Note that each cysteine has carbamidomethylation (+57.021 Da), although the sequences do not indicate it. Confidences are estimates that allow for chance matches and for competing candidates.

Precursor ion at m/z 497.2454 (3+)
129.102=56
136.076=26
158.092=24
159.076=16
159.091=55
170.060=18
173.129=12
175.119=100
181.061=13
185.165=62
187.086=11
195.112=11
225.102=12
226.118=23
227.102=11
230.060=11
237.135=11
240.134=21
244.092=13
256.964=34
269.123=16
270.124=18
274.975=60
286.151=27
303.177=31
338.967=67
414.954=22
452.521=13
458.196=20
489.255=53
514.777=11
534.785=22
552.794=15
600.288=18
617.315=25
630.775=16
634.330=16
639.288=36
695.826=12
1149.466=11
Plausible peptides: {"VIKECNEQWQR": "almost certain, 99%"}
Modifications: only the fixed ones; Calculated monoisotopic mass: 1488.7143 Da; Precursor mass error: +0.0 ppm; Share of listed intensity explained: 46%; Bond coverage: 7 of 10; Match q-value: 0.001; Species: Mytilus galloprovincialis; Observed mass: 1488.714 Da; Residues whose order the peaks leave open: E4-E7
Annotated peaks:
  158.092 y(1)-NH3
  159.091 Imm-W
  175.119 y(1)
  185.165 a(2)
  244.092 int(NE)
  286.151 y(2)-NH3
  303.177 y(2)
  489.255 y(3)
  600.288 y(4)-NH3
  617.315 y(4)
  630.775 y(9)-NH3^2+
  639.288 y(9)^2+
  695.826 y(10)^2+
  1149.466 y(8)

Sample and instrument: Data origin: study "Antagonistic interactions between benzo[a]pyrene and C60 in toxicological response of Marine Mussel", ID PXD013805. The biological source of the sample is Mytilus galloprovincialis. Recorded for this sample: material: digestive gland. Peptides were produced with trypsin as the protease. Acquisition instrument: LTQ Orbitrap Velos.